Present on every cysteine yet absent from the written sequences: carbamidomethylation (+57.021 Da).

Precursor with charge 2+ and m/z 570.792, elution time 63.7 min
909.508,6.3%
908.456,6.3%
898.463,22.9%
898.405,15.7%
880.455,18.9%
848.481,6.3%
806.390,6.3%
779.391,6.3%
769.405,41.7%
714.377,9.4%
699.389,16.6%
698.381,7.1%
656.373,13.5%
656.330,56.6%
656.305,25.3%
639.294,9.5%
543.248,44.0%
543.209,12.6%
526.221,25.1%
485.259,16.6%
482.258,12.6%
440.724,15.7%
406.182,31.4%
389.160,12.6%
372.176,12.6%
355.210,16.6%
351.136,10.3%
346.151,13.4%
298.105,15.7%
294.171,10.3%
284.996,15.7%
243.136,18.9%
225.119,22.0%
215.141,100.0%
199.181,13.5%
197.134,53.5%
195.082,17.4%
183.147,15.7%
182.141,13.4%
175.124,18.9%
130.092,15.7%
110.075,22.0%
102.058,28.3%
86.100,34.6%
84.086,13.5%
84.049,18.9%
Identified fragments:
406.18 → y3 +CAR
543.25 → y4 +H
656.33 → y5 +I
769.41 → y6 +I
898.46 → y7 +E
243.14 → b2 +EI
372.18 → b3 +E
485.26 → b4 +I
389.16 → y3-NH3
526.22 → y4-NH3
639.29 → y5-NH3
880.46 → y7-H2O
440.72 → y7-H2O++
225.12 → b2-H2O
215.14 → a2
Proposed sequence: EIEIIHCAR, confident
PTMs: only the fixed ones
Share of listed intensity explained: 48%
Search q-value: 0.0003
From protein: Transcription termination/antitermination protein NusA (nusA, P55977)
Protein's organism: Helicobacter pylori
Order not shown by the fragments: E1-I2, C7-R9

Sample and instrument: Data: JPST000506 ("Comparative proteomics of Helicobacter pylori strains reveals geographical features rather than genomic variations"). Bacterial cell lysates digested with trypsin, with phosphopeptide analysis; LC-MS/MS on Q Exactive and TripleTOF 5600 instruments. Sample details: organism: Helicobacter pylori. Proteins were digested with trypsin.